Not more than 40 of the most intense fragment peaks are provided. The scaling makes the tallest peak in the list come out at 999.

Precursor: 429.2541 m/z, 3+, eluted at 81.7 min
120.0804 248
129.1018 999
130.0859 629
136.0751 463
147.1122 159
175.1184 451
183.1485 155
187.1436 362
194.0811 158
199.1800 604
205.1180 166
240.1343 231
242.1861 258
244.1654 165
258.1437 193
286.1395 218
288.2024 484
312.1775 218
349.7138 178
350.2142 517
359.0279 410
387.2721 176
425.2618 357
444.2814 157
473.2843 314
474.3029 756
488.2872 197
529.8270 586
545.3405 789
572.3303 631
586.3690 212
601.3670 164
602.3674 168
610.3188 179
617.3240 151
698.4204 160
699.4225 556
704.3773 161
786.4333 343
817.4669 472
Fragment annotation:
* 175.1184 = y1 +R
* 288.2024 = y2 +I
* 387.2721 = y3 +V
* 474.3029 = y4 +S
* 545.3405 = y5 +A
* 258.1437 = b2 +EK
* 240.1343 = b2-H2O
* 610.3188 = b5-H2O
Potential peptides:
1. EKIQELASVIR, 99%
Modified residues: none; Chemical formula: C56H100N16O18; Calculated monoisotopic mass: 1284.7402 Da; Error: +0.2 ppm; Share of listed intensity explained: 24%; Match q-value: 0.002; Observed mass: 1284.740 Da

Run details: Anaerobic cultures treated 4 h with 50 µM urolithin M6 or DMSO; cells pelleted, PBS-washed, sonicated in Tris/NaCl lysis buffer with protease inhibitors; soluble proteins analysed by untargeted LC-MS/MS on an Orbitrap Fusion. The digest was prepared with trypsin. Recorded on Orbitrap Fusion.